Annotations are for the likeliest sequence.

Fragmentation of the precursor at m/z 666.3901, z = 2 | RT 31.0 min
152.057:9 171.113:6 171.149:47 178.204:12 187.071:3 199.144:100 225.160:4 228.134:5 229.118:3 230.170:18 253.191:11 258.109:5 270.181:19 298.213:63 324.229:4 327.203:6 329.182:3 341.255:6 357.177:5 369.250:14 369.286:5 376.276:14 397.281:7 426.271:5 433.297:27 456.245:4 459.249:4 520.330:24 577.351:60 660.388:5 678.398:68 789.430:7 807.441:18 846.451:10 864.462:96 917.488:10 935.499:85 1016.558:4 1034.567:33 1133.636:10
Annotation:
y1	376.276
y2	433.297
y3	520.330
y4	577.351
y5	678.398
y6	807.441
y7	864.462
y8	935.499
y9	1034.567
y10	1133.636
b2	199.144
b3	298.213
b4	397.281
y5-H2O	660.388
y6-H2O	789.430
y7-H2O	846.451
y8-H2O	917.488
y8-H2O^2	459.249
y9-H2O	1016.558
a2	171.149
a4	369.286
internal VA	171.113
internal GE	187.071
internal VAG	228.134
internal AGE	258.109
internal VVA	270.181
internal VVAG	327.203
internal VAGE	357.177
internal VVVA	369.250
intact tag	230.170
Suggested sequence: VVVVAGETGSGK[TMT6plex] (prob. 99%)
Mods: a TMT 6/10/11-plex tag on K12
Formula: C55[13C]4H103N14[15N]O19
Precursor error: -0.2 ppm
Explained intensity: 93%
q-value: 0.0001
From protein: ATP-dependent RNA helicase DHX29 (Dhx29, Q6PGC1)
Residues: 589-600
Neutral mass: 1330.766 Da
Stretches of unproven order: none

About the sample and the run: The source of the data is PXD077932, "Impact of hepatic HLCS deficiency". Taxon: Mus musculus. Sample details: run type: fraction series; material: liver; genotype: Hlcs floxed; time: 24 h fasted; tmt mix: eGFP-injected control and iCre-injected Hlcs liver knockout; fraction: 19. Protein digestion was performed with trypsin. Acquired on Orbitrap Fusion Lumos with HCD.